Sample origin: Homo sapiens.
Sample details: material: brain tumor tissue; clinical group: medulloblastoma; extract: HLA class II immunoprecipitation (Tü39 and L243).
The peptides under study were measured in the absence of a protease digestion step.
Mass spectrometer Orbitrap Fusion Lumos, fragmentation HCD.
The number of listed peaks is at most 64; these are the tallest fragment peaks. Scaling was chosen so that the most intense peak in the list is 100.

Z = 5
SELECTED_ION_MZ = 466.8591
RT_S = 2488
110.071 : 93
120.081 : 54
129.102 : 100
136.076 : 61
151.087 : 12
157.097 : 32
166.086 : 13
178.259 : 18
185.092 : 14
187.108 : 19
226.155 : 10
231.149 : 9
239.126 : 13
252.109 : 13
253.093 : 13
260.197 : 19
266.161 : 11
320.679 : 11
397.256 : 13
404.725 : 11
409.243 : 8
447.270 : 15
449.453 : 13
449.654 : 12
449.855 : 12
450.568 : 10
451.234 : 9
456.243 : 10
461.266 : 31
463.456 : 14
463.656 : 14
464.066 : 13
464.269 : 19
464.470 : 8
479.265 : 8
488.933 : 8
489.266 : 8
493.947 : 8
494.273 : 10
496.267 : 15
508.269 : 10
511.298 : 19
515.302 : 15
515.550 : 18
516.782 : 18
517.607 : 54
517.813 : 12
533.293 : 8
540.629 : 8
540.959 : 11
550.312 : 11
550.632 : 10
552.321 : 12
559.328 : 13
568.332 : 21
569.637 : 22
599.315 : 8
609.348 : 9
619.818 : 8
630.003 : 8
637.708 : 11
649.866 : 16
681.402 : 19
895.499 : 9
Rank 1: SPKGNRPAILTYHDVGLNHKL [high]
Modifications: none
Monoisotopic mass: 2329.2655 Da
Mass error: -2.7 ppm
Share of listed intensity explained: 56%
Cleavages seen: 16 of 20
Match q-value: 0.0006
Protein: Protein NDRG4 (NDRG4, Q9ULP0)
Species: Homo sapiens
Order taken from the database: G4-R6, P7-A8, K20-L21
Assignments:
110.071 Imm-H
136.076 Imm-Y
517.607 b14 3+
157.097 b3 2+
461.266 b9 2+
569.637 b16 3+
568.332 b11 2+
260.197 y2
681.402 y6
511.298 y4
516.782 y9 2+
649.866 b12 2+
463.656 parent-NH3 5+ M+1
185.092 b2
463.456 parent-NH3 5+
559.328 b11-H2O 2+
449.453 y20 5+
252.109 int NH
397.256 y3
253.093 int HD
449.654 y20 5+ M+1
517.813 b10 2+
449.855 y20 5+ M+2
266.161 int HK
404.725 b8 2+
320.679 b6 2+
508.269 y9-NH3 2+
226.155 int PK
494.273 y4-NH3
550.632 b15 3+
895.499 y8
479.265 b13 3+